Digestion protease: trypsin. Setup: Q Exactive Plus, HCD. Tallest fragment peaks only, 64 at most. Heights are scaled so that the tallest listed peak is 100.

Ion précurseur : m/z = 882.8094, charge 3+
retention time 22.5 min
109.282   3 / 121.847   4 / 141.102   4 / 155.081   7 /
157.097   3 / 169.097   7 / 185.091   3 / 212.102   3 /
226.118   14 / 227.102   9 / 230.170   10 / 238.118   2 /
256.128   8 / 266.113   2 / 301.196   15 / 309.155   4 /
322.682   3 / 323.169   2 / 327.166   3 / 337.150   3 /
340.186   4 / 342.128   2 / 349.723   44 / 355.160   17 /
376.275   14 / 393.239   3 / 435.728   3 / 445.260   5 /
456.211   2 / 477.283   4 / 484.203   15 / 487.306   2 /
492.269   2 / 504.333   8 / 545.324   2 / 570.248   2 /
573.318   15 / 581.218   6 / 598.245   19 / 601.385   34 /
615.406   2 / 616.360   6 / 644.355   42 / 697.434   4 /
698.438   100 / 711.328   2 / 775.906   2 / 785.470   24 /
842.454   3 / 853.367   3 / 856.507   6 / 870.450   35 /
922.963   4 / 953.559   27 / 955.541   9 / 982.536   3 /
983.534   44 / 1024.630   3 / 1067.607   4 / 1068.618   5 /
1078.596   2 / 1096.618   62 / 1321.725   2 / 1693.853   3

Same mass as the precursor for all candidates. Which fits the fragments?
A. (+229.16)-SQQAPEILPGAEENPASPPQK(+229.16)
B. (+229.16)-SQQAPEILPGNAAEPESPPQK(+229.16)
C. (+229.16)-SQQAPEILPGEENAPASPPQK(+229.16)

Option A.

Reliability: almost certain, 99%
Marked peaks:
ion	m/z
internal-AP-CO	141.102
internal-PG	155.081
internal-SP-CO	157.097
internal-AP	169.097
internal-SP	185.091
internal-NP	212.102
internal-PQ	226.118
internal-PE	227.102
intact tag	230.170
internal-PAS-H2O	238.118
internal-PAS	256.128
y3^2+	301.196
internal-PPQ	323.169
internal-PEI	340.186
y4^2+	349.723
internal-PGAE	355.160
y1	376.275
y5^2+	393.239
b2	445.260
y7^2+	477.283
internal-PGAEE	484.203
y2-NH3	487.306
y2	504.333
a3	545.324
b3	573.318
internal-PGAEEN	598.245
y3	601.385
a4	616.360
b4	644.355
y4	698.438
y13^2+	775.906
y5	785.470
a6	842.454
y6	856.507
b6	870.450
y7	953.559
a7	955.541
b7	983.534
y8	1067.607
a8	1068.618
b8	1096.618
b11	1321.725
b14	1693.853